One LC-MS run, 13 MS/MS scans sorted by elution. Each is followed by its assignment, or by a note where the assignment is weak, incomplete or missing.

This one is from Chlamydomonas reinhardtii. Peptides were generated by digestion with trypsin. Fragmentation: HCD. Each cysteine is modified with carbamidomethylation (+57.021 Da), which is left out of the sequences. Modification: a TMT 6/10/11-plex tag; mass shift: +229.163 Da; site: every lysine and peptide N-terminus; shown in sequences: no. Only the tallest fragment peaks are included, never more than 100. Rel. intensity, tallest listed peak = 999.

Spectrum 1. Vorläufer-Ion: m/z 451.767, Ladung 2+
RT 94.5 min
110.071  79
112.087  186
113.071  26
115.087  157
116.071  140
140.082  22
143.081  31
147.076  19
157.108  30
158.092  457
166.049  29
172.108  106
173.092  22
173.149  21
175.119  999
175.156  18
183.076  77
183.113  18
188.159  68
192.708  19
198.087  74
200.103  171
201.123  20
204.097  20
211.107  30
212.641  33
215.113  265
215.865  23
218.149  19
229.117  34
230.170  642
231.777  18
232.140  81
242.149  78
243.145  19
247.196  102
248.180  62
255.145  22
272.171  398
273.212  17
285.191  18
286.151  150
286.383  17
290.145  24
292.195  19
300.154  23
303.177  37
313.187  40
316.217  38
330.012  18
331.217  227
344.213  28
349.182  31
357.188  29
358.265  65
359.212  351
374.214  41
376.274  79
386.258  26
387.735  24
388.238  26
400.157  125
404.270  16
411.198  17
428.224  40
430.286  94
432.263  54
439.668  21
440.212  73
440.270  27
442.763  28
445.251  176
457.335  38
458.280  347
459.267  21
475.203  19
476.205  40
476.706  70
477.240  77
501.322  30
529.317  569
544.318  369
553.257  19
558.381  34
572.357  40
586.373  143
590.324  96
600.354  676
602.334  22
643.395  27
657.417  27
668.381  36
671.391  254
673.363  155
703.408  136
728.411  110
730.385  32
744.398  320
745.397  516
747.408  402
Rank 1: EVAAAGR (90%)
Chemical formula: C35[13C]4H68N11[15N]O12; Monoisotopic mass: 901.5184 Da; Intensity explained: 60%; Bonds covered: 6 of 6; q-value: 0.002
Peak identities: 175.119 y(1), 232.140 y(2), 303.177 y(3), 374.214 y(4), 445.251 y(5), 544.318 y(6), 359.212 b(1), 458.280 b(2), 529.317 b(3), 600.354 b(4), 671.391 b(5), 728.411 b(6), 157.108 y(1)-18, 158.092 y(1)-17, 215.113 y(2)-17, 286.151 y(3)-17, 357.188 y(4)-17, 428.224 y(5)-17, 440.270 b(2)-18, 331.217 a(1), 430.286 a(2), 501.322 a(3), 572.357 a(4), 643.395 a(5), 442.763 precursor-18(2+), 115.087 internal AA-28, 143.081 internal AA, 200.103 internal AAG, 242.149 internal VAA, 313.187 internal VAAA, 112.087 immonium R-17, 230.170 intact tag

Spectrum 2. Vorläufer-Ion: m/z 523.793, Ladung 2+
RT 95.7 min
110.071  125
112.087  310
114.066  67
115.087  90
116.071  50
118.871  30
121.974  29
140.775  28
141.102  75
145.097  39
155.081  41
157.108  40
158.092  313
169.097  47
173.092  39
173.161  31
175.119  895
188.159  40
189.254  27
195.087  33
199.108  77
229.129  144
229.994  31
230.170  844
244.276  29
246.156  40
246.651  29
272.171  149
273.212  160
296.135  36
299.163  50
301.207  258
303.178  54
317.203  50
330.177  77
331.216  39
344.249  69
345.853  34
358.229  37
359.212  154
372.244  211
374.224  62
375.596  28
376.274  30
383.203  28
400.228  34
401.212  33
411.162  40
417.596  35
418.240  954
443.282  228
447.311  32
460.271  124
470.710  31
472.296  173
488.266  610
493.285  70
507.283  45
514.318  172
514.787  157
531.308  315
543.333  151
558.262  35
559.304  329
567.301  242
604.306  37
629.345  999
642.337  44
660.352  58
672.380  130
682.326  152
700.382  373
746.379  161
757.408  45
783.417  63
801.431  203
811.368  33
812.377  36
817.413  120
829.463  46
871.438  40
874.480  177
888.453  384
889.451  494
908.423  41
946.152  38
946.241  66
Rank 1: AAAADATAR (95%)
Chemical formula: C40[13C]4H76N13[15N]O15; Monoisotopic mass: 1045.5719 Da; Intensity explained: 55%; Bonds covered: 8 of 8; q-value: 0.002
Peak identities: 175.119 y(1), 246.156 y(2), 418.240 y(4), 604.306 y(6), 746.379 y(8), 301.207 b(1), 372.244 b(2), 443.282 b(3), 514.318 b(4), 629.345 b(5), 700.382 b(6), 801.431 b(7), 157.108 y(1)-18, 158.092 y(1)-17, 229.129 y(2)-17, 330.177 y(3)-17, 400.228 y(4)-18, 401.212 y(4)-17, 783.417 b(7)-18, 273.212 a(1), 344.249 a(2), 514.787 precursor-18(2+), 145.097 internal AT-28, 155.081 internal AT-18, 173.092 internal AT, 112.087 immonium R-17, 230.170 intact tag

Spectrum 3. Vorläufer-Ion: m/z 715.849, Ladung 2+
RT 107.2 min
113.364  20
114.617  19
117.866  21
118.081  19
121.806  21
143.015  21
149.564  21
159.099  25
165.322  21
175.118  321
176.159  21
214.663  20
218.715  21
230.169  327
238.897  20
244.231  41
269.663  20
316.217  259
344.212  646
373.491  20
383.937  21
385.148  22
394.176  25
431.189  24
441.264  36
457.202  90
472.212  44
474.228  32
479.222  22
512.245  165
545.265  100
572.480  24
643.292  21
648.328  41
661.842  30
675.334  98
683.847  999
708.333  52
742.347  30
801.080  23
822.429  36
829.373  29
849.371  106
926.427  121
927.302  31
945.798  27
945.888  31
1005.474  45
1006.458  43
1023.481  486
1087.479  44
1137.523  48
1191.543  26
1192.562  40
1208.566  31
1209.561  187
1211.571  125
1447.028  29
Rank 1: NPPSNM[Oxidation]APSDR (70%)
Peak identities: 175.118 y(1), 474.228 y(4), 545.265 y(5), 1087.479 y(10), 344.212 b(1), 441.264 b(2), 457.202 y(4)-17, 742.347 y(7)-64, 829.373 y(8)-64, 926.427 y(9)-64, 1023.481 y(10)-64, 822.429 b(6)-64, 316.217 a(1), 683.847 precursor-64(2+), 230.169 intact tag

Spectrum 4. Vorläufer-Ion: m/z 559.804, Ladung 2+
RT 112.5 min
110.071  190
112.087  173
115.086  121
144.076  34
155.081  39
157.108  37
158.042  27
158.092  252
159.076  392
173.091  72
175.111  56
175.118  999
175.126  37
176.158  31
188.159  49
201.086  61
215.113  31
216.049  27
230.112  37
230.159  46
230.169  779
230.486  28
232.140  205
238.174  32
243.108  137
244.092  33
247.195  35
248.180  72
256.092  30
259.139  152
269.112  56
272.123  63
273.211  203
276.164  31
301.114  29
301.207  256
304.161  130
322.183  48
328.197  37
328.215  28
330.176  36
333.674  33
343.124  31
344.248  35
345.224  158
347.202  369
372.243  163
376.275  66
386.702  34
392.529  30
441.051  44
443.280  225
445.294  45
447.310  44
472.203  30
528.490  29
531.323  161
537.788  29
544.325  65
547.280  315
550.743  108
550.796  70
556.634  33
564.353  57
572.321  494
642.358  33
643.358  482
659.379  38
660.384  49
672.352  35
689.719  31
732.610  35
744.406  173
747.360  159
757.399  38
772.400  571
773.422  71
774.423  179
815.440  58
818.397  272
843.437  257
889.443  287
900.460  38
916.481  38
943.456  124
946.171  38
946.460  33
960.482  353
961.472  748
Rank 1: AAAEAEATR (95%)
Chemical formula: C43[13C]4H80N13[15N]O17; Monoisotopic mass: 1117.5930 Da; Intensity explained: 58%; Bonds covered: 8 of 8; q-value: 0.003
Peak identities: 175.118 y(1), 276.164 y(2), 347.202 y(3), 547.280 y(5), 747.360 y(7), 818.397 y(8), 301.207 b(1), 372.243 b(2), 443.280 b(3), 572.321 b(4), 643.358 b(5), 772.400 b(6), 843.437 b(7), 157.108 y(1)-18, 158.092 y(1)-17, 259.139 y(2)-17, 330.176 y(3)-17, 230.112 y(4)-17(2+), 273.211 a(1), 344.248 a(2), 544.325 a(4), 744.406 a(6), 815.440 a(7), 550.796 precursor-18(2+), 155.081 internal AT-18, 173.091 internal AT, 201.086 internal AE, 272.123 internal AAE, 112.087 immonium R-17, 230.169 intact tag

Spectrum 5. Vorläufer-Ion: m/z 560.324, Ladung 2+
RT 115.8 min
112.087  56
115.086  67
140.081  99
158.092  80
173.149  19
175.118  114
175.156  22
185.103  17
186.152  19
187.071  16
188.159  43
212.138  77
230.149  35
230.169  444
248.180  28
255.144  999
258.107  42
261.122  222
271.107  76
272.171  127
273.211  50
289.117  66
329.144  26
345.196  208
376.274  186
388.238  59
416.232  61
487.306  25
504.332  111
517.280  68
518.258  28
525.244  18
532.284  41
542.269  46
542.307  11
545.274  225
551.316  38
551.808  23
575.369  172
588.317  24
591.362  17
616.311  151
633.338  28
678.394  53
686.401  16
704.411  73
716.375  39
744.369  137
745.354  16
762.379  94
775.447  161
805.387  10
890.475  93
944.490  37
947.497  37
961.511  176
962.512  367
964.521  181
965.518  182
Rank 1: EGEAGAK (25%)
Peak identities: 376.274 y(1), 504.332 y(3), 575.369 y(4), 704.411 y(5), 416.232 b(2), 545.274 b(3), 616.311 b(4), 744.369 b(6), 487.306 y(3)-17, 686.401 y(5)-18, 388.238 a(2), 517.280 a(3), 588.317 a(4), 716.375 a(6), 551.316 precursor-18(2+), 551.808 precursor-17(2+), 258.107 internal GEA, 329.144 internal EAGA, 230.169 intact tag

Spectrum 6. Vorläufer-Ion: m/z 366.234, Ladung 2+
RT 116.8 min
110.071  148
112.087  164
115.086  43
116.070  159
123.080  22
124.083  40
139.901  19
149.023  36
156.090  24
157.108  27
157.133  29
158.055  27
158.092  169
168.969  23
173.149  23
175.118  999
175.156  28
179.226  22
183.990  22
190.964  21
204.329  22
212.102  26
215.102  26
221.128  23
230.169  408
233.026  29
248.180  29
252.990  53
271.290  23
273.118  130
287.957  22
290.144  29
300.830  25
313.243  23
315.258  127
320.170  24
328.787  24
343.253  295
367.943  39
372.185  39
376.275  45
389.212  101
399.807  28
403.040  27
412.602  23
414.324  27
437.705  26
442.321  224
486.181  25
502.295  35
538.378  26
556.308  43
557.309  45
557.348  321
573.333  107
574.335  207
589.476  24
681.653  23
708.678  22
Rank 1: unassigned

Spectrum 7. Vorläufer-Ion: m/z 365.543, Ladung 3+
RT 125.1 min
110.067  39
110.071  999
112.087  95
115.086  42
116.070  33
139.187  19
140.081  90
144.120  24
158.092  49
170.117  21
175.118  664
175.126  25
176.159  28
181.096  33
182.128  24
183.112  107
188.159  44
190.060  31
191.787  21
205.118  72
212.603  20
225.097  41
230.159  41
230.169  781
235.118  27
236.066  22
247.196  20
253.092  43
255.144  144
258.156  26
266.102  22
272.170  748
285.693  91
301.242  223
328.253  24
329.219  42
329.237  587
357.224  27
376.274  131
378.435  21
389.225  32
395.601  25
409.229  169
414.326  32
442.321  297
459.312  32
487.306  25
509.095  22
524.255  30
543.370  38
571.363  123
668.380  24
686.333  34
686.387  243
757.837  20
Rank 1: VLEDHPR (90%)
Chemical formula: C45[13C]4H80N13[15N]O14; Monoisotopic mass: 1093.6083 Da; Intensity explained: 81%; Bonds covered: 6 of 6; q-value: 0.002
Peak identities: 175.118 y(1), 272.170 y(2), 409.229 y(3), 205.118 y(3)(2+), 524.255 y(4), 329.237 b(1), 442.321 b(2), 571.363 b(3), 686.387 b(4), 158.092 y(1)-17, 255.144 y(2)-17, 668.380 b(4)-18, 301.242 a(1), 414.326 a(2), 543.370 a(3), 225.097 internal DH-28, 235.118 internal HP, 253.092 internal DH, 110.071 immonium H, 112.087 immonium R-17, 230.169 intact tag

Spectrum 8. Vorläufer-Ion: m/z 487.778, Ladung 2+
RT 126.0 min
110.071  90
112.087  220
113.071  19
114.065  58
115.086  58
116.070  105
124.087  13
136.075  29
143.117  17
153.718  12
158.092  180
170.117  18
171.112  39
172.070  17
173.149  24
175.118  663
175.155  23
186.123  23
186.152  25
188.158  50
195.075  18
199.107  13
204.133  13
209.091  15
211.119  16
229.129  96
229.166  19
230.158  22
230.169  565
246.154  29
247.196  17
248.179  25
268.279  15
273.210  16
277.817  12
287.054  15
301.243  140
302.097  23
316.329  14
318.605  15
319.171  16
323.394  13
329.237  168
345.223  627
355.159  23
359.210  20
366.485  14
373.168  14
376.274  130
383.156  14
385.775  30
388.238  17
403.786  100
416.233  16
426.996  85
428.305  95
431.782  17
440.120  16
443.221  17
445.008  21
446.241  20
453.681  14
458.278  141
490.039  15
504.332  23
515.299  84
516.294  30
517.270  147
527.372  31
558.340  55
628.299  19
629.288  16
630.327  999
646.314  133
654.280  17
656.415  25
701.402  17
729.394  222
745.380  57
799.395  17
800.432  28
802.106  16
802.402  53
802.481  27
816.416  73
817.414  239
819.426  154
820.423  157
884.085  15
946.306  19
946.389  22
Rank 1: VEGDVAR (85%)
Chemical formula: C38[13C]4H72N11[15N]O14; Monoisotopic mass: 973.5395 Da; Intensity explained: 64%; Bonds covered: 6 of 6; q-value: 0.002
Peak identities: 175.118 y(1), 246.154 y(2), 345.223 y(3), 517.270 y(5), 646.314 y(6), 329.237 b(1), 458.278 b(2), 515.299 b(3), 630.327 b(4), 729.394 b(5), 800.432 b(6), 158.092 y(1)-17, 229.129 y(2)-17, 443.221 y(4)-17, 628.299 y(6)-18, 629.288 y(6)-17, 301.243 a(1), 701.402 a(5), 143.117 internal VA-28, 171.112 internal VA, 302.097 internal EGD, 112.087 immonium R-17, 230.169 intact tag

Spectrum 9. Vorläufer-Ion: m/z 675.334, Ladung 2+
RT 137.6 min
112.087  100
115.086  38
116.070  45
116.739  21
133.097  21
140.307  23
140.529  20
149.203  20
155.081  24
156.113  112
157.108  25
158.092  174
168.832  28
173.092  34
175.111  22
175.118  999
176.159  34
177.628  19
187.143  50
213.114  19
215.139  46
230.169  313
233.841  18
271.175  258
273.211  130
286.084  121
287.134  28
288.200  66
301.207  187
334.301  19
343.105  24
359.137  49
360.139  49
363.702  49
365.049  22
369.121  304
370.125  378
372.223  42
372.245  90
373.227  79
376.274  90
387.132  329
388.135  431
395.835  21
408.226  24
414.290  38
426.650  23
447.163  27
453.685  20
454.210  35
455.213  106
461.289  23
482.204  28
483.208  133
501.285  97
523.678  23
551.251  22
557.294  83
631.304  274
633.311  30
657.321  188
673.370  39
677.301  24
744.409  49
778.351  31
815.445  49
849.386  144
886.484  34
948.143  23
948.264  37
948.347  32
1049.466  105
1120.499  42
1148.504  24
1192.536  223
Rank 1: AAEATAAACER (90%)
Chemical formula: C51[13C]4H93N16[15N]O20S; Monoisotopic mass: 1348.6608 Da; Intensity explained: 38%; Bonds covered: 9 of 10; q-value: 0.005
Peak identities: 175.118 y(1), 677.301 y(6), 778.351 y(7), 849.386 y(8), 1049.466 y(10), 301.207 b(1), 372.245 b(2), 501.285 b(3), 673.370 b(5), 744.409 b(6), 815.445 b(7), 886.484 b(8), 157.108 y(1)-18, 158.092 y(1)-17, 287.134 y(2)-17, 447.163 y(3)-17, 273.211 a(1), 112.087 immonium R-17, 230.169 intact tag

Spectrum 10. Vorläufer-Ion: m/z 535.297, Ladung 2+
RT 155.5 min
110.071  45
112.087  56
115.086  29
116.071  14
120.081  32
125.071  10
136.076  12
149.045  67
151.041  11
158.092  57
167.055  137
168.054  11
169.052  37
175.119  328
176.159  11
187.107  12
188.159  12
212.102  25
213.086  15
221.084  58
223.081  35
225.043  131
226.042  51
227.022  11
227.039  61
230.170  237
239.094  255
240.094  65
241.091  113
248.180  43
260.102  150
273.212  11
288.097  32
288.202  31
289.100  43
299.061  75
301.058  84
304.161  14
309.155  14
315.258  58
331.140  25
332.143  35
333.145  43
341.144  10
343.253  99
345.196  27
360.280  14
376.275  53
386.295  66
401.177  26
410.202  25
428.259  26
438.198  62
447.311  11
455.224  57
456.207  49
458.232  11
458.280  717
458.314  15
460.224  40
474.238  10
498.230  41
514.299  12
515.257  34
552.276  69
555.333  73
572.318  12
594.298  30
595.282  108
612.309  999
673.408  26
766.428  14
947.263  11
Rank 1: LDPPNER (70%)
Peak identities: 175.119 y(1), 304.161 y(2), 515.257 y(4), 612.309 y(5), 343.253 b(1), 458.280 b(2), 555.333 b(3), 766.428 b(5), 158.092 y(1)-17, 401.177 y(3)-17, 498.230 y(4)-17, 594.298 y(5)-18, 595.282 y(5)-17, 315.258 a(1), 212.102 internal PN, 213.086 internal DP, 309.155 internal PPN, 341.144 internal PNE, 438.198 internal PPNE, 112.087 immonium R-17, 230.170 intact tag

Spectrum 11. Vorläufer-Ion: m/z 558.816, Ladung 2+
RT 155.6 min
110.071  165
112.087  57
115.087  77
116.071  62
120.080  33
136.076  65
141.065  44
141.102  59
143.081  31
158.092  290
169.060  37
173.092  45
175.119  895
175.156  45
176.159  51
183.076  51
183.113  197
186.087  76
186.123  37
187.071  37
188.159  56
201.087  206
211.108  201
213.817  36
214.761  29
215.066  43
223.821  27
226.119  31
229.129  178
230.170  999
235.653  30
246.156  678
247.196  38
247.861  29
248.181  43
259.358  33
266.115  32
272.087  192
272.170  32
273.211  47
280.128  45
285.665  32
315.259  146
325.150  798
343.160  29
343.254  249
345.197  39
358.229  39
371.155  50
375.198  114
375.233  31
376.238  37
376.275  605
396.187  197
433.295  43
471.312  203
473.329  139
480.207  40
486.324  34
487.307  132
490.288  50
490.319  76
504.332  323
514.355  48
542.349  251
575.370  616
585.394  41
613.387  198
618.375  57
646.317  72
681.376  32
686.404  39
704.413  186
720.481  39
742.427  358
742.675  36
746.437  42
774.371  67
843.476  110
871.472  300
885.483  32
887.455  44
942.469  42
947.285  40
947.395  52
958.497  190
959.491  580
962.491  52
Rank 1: LQAAEEAR (90%)
Chemical formula: C44[13C]4H82N13[15N]O16; Monoisotopic mass: 1115.6138 Da; Intensity explained: 43%; Bonds covered: 7 of 7; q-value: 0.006
Peak identities: 175.119 y(1), 246.156 y(2), 375.198 y(3), 646.317 y(6), 774.371 y(7), 343.254 b(1), 471.312 b(2), 542.349 b(3), 613.387 b(4), 742.427 b(5), 871.472 b(6), 158.092 y(1)-17, 229.129 y(2)-17, 315.259 a(1), 514.355 a(3), 585.394 a(4), 843.476 a(6), 112.087 immonium R-17, 230.170 intact tag

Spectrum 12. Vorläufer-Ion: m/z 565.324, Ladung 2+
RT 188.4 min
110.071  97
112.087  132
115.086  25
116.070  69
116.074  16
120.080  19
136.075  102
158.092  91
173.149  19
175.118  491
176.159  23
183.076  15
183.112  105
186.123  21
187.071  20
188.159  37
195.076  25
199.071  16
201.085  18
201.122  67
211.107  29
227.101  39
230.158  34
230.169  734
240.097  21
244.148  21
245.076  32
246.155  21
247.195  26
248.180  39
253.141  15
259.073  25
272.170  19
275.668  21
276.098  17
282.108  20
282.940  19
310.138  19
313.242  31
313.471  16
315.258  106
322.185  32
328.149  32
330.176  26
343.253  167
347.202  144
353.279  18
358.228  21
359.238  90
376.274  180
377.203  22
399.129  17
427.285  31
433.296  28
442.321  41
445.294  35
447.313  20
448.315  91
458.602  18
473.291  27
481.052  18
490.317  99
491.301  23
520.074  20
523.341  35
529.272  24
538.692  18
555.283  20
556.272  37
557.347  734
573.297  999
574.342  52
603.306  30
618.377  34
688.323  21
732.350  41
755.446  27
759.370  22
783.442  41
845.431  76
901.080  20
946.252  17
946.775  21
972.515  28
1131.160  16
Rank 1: LVDPETAR (85%)
Chemical formula: C46[13C]4H85N12[15N]O16; Monoisotopic mass: 1128.6342 Da; Intensity explained: 63%; Bonds covered: 6 of 7; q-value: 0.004
Peak identities: 175.118 y(1), 246.155 y(2), 347.202 y(3), 573.297 y(5), 688.323 y(6), 343.253 b(1), 442.321 b(2), 557.347 b(3), 783.442 b(5), 158.092 y(1)-17, 330.176 y(3)-17, 555.283 y(5)-18, 556.272 y(5)-17, 315.258 a(1), 755.446 a(5), 227.101 internal PE, 310.138 internal PET-18, 328.149 internal PET, 112.087 immonium R-17, 230.169 intact tag

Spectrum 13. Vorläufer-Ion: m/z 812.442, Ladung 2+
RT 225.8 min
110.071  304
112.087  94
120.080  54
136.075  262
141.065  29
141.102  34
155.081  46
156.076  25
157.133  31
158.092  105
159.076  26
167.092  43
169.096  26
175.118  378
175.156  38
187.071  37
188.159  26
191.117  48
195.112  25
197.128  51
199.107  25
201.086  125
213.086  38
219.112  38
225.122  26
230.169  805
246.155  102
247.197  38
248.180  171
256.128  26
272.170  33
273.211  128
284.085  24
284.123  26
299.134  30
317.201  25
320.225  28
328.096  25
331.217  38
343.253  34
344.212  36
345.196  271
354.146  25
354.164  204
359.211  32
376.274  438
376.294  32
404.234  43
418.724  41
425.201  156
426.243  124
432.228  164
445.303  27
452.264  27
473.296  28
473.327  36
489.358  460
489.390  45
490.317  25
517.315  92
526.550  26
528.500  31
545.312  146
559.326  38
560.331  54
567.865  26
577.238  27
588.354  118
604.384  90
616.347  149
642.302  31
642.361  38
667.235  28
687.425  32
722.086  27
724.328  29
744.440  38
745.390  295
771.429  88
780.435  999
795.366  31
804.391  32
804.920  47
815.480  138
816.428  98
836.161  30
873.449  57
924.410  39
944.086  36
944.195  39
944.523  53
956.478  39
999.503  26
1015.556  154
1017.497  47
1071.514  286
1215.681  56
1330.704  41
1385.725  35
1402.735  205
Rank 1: DSIAEAGM[Oxidation]DIK (90%)
Chemical formula: C63[13C]8H120N14[15N]2O24S; Monoisotopic mass: 1622.8591 Da; Intensity explained: 52%; Bonds covered: 10 of 10; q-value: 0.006
Peak identities: 376.274 y(1), 489.358 y(2), 604.384 y(3), 345.196 b(1), 432.228 b(2), 545.312 b(3), 616.347 b(4), 745.390 b(5), 816.428 b(6), 873.449 b(7), 687.425 y(4)-64, 744.440 y(5)-64, 815.480 y(6)-64, 944.523 y(7)-64, 1015.556 y(8)-64, 1215.681 y(10)-64, 1071.514 b(9)-64, 317.201 a(1), 404.234 a(2), 517.315 a(3), 588.354 a(4), 780.435 precursor-64(2+), 230.169 intact tag